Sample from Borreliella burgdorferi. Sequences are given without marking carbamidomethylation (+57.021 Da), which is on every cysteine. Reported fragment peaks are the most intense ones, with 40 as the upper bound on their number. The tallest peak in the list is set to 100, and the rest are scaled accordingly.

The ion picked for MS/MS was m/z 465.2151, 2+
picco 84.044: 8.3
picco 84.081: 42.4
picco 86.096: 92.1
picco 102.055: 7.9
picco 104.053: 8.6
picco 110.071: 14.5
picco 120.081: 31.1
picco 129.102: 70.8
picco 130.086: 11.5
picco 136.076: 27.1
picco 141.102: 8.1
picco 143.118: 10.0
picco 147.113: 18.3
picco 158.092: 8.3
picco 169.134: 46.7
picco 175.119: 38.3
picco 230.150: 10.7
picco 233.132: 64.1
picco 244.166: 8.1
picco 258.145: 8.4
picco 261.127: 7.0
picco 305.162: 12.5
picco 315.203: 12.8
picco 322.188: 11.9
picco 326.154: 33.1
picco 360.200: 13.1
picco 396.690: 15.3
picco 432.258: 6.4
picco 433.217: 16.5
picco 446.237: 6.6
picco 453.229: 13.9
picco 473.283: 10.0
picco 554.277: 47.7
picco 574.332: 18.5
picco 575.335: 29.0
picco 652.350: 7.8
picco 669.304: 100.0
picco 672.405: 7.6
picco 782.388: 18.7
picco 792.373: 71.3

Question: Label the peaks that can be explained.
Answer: 175.119 (y1) | 322.188 (y2) | 453.229 (y3) | 554.277 (y4) | 669.304 (y5) | 782.388 (y6) | 261.127 (b2) | 158.092 (y1-NH3) | 305.162 (y2-NH3) | 326.154 (y5-H2O²⁺) | 233.132 (a2) | 433.217 (parent-CH4SO²⁺) | 86.096 (immonium L/I) | 104.053 (immonium M) | 120.081 (immonium F)

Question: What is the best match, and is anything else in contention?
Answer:
* M(ox)IDTMFR 99%

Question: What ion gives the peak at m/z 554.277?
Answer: Ion: y4. m/z: 554.277. Corresponds to the last 4 residues (TMFR), charge 1+.

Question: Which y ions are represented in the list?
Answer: y1, y2, y3, y4, y5 and y6.